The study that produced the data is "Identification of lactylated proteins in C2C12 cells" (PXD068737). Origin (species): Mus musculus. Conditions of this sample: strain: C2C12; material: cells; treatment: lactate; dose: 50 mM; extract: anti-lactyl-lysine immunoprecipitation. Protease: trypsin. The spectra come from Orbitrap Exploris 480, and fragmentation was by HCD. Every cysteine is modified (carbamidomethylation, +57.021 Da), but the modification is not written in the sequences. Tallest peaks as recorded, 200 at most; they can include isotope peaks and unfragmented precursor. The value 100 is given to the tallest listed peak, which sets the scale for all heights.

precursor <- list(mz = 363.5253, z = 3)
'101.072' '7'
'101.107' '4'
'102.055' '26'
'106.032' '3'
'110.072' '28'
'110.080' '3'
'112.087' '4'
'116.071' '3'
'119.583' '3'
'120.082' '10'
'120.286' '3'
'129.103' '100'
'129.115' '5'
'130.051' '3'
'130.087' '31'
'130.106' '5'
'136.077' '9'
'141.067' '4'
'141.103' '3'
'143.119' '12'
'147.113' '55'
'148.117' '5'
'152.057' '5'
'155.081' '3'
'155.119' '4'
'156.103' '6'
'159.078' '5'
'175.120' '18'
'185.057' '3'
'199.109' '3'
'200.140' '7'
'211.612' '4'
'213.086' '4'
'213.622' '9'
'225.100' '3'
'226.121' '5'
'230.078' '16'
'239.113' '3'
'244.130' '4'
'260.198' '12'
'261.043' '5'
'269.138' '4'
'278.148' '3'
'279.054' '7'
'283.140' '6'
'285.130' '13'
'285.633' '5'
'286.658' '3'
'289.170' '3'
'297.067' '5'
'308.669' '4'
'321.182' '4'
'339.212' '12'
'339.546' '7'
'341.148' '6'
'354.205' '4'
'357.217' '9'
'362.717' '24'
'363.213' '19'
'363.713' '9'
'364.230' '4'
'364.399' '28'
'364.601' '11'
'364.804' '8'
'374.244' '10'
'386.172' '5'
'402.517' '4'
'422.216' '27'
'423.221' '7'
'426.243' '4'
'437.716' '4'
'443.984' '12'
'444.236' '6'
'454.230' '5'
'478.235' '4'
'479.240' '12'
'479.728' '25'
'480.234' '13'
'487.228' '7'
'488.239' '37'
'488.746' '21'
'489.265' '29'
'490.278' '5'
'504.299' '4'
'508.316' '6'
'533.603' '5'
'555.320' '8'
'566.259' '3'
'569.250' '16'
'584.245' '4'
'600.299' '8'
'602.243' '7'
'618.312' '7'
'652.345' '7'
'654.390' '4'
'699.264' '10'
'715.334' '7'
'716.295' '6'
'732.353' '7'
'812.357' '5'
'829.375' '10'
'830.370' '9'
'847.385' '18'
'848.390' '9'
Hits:
#1 IKDNEDNIK - firm, 99%
Modifications: none
Molecular formula: C45H77N13O18
Calculated mass: 1087.5510 Da
Bond coverage: 8 of 8
Precursor neutral mass: 1087.554 Da
Order taken from the database: none
Annotated peaks: 129.103 is y1-H2O, 147.113 is y1, 488.239 is y8++, 130.087 is y1-NH3, 489.265 is y4, 102.055 is immonium E, 479.728 is y8-NH3++, 488.746 is y8++ iso1, 847.385 is y7, 480.234 is y8-NH3++ iso1, 479.240 is y8-H2O++, 260.198 is y2, 829.375 is b7, 374.244 is y3, 848.390 is y7 iso1, 357.217 is b3, 600.299 is b5, 732.353 is y6, 715.334 is b6, 618.312 is y5, 812.357 is b7-NH3, 454.230 is b4-NH3, 148.117 is y1 iso1, 101.107 is immonium K